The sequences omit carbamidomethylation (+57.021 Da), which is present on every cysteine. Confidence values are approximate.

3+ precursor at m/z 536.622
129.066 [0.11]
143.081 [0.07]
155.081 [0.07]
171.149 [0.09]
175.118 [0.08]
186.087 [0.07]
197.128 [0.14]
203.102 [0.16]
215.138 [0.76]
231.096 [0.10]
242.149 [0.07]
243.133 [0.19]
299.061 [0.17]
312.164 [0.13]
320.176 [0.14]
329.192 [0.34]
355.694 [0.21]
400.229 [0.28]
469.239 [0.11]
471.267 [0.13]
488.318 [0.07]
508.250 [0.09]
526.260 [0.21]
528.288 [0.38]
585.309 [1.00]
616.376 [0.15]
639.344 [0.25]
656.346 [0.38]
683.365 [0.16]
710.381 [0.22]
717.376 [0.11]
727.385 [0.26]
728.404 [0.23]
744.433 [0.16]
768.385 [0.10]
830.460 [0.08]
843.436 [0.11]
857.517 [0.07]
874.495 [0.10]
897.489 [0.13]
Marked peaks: [(175.12, "y1 +R"), (329.19, "y3 +PG"), (400.23, "y4 +A"), (471.27, "y5 +A"), (528.29, "y6 +G"), (585.31, "y7 +G"), (656.35, "y8 +A"), (727.39, "y9 +A"), (897.49, "y11 +GL"), (683.37, "y17++"), (243.13, "b2 +EI"), (768.39, "b9"), (312.16, "y3-NH3"), (215.14, "a2"), (129.07, "internal GA"), (143.08, "internal AA"), (155.08, "internal PG"), (186.09, "internal AGG"), (242.15, "internal GLA"), (469.24, "internal PGASGV")]
Candidate: EIPGASGVGLAAGGAAPGR
Confidence: confident, 99%
Molecular formula: C68H114N22O23 | Bonds covered: 11 of 18 | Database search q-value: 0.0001 | Source protein: RNA helicase (AXG93_3384s1470, A0A176WGC9) | Location: 92-110 | Order taken from the database: E1-I2, P3-V8, P17-G18
Probably co-isolated: DTLQQLVTR [z=2] - y4 488.32, y5 616.38, y6 744.43, y7 857.52

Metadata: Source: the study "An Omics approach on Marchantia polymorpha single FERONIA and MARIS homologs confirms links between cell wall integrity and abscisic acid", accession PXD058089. The origin of the sample is Marchantia polymorpha. The sample: run type: fraction series; material: thallus with rhizoids; pooled conditions: Tak-1, Tak-2, Mpfer-1, Mpmri-1; extract: strong cation exchange fractionation; fraction: SCX fraction 5. Protease: trypsin. Note that the data were acquired on Q Exactive Plus with HCD fragmentation.